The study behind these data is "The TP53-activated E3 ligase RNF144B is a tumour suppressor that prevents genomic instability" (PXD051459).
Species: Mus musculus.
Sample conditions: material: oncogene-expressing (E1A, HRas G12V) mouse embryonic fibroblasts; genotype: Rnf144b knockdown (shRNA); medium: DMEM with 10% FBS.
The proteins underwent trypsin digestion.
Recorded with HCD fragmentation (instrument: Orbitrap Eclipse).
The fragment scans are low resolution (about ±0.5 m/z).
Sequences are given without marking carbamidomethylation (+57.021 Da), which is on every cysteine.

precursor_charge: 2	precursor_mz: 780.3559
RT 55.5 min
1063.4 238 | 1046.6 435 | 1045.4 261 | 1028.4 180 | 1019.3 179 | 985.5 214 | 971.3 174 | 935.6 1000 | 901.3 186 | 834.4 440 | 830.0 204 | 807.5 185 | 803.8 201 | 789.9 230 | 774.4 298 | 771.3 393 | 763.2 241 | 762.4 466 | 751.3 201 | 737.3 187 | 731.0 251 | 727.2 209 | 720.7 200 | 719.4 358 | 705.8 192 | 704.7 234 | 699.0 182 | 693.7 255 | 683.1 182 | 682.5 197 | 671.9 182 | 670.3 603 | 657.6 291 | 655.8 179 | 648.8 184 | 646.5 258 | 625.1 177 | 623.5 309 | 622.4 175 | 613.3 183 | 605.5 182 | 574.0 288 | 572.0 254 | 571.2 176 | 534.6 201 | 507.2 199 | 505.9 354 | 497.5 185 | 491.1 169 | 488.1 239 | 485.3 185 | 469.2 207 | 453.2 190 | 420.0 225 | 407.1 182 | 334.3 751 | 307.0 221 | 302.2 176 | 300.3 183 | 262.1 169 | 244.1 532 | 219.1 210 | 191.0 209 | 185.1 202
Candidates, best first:
1) FADYQTN[+0.9840]GEIICK, high, 98%
Elemental formula: C68H102N16O24S; Theoretical neutral mass: 1558.6974 Da; Mass error: -0.1 ppm; Protein match: Interferon-induced helicase C domain-containing protein 1 (Ifih1, Q8R5F7); Position in protein: 951-963; Taxon: Mus musculus; Measured neutral mass: 1558.697 Da
Assignments: [(935.6, "y_8"), (334.3, "b_3"), (834.4, "y_7"), (771.3, "parent-18^2+"), (719.4, "y_6"), (1063.4, "y_9"), (307.0, "y_2"), (219.1, "b_2"), (191.0, "a_2"), (469.2, "a_4"), (625.1, "b_5")]